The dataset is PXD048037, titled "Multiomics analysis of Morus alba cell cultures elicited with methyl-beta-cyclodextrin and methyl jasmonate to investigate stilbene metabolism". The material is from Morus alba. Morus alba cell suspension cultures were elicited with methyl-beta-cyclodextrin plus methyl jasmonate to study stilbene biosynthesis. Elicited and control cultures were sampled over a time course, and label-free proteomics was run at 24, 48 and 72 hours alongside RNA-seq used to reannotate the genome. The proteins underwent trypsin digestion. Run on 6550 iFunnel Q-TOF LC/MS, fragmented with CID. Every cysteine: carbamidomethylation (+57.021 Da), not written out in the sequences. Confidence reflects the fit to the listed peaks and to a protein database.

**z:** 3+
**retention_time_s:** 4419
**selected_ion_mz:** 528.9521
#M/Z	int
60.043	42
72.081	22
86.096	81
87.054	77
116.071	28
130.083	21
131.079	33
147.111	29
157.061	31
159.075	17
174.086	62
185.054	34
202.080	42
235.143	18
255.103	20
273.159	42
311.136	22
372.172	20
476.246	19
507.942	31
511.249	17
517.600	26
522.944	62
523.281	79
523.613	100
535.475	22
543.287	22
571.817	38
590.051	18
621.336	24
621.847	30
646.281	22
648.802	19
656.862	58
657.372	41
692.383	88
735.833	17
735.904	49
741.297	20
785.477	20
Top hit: NSAAVHQFLEELVK
Conf.: probable
Chemical formula: C71H113N19O22 | Monoisotopic mass: 1583.8308 Da | Explained intensity: 67% | Bonds covered: 6 of 13 | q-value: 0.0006 | From protein: Plasma membrane-associated cation-binding protein 1 (L484_009878, W9R4W0) | Protein positions: 81-94 | Measured neutral mass: 1583.834 Da | Order not fixed by the main ion series: H6-V13
Annotation: 60.043 (immonium S) | 72.081 (immonium V) | 86.096 (immonium L/I) | 87.054 (a1) | 130.083 (y1-17) | 147.111 (y1) | 159.075 (internal SA) | 174.086 (a2) | 185.054 (b2-17) | 202.080 (b2) | 255.103 (b3-18) | 372.172 (internal LEE) | 476.246 (b9-17^2) | 522.944 (p-18^3) | 523.281 (p-17^3) | 523.613 (p-17^3 iso1) | 571.817 (y9^2) | 621.336 (y10^2) | 656.862 (y11^2) | 692.383 (y12^2) | 735.904 (y13^2)